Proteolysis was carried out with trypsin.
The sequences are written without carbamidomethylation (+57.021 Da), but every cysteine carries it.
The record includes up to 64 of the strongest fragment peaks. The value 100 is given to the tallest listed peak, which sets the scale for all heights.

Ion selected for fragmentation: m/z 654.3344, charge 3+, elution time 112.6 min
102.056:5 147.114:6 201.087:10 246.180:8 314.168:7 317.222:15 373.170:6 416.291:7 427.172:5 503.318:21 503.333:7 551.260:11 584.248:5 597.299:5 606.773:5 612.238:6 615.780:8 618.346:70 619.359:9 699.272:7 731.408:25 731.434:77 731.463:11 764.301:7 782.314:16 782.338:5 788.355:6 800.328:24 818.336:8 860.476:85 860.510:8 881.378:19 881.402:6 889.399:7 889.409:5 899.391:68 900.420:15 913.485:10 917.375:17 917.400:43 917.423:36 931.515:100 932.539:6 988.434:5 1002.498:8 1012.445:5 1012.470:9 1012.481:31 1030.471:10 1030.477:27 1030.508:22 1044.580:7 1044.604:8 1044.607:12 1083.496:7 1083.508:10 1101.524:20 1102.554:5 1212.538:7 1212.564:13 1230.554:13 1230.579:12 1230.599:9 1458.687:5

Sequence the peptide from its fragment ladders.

The neutral mass of the precursor (m/z 654.3344, 3+) is 1959.981 Da.

The y-ion series, read from the C-terminus, with a start of 19.018 (water plus a proton):
y1 147.114: +128.096 = K
y2 246.180: +99.066 = V
y3 317.222: +71.042 = A
y4 416.291: +99.069 = V
y5 503.318: +87.027 = S
y6 618.346: +115.028 = D
y7 731.434: +113.088 = L/I
y8 860.476: +129.042 = E
y9 931.515: +71.039 = A
y10 1044.604: +113.089 = L/I
The gap from the last y ion to the whole peptide (MH+) is 916.38, which corresponds to a gap, left open

b ions: N-terminus first, starting mass one proton (1.007):
b ion 818.336: +817.329 = a gap, left open
b ion 917.400: +99.064 = V
b ion 1030.477: +113.077 = L/I
b ion 1101.524: +71.047 = A
b ion 1230.554: +129.030 = E

Result: {817.329}VLAELDSVAVK, incomplete where a mass is shown. Each L may be isoleucine.

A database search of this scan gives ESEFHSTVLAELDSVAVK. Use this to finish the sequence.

817.329 = ESEFHST (calculated 817.324)
Total: 1959.979 Da calculated, 1959.981 Da from the precursor.

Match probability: 0.99
Assigned peaks:
y1 147.114
y2 246.180
y3 317.222
y4 416.291
y5 503.318
y6 618.346
y7 731.434
y8 860.476
y9 931.515
y10 1044.604
b7 818.336
b8 917.400
b9 1030.477
b10 1101.524
b10 2+ 551.260
b11 1230.554
b11 2+ 615.780
b13 1458.687
y9-H2O 913.485
b5-H2O 612.238
b6-H2O 699.272
b7-H2O 800.328
b8-H2O 899.391
b9-H2O 1012.470
b10-H2O 1083.508
b11-H2O 1212.564
b11-H2O 2+ 606.773
a1 102.056
a8 889.409
a9 1002.498
int AE 201.087
int DSVA 373.170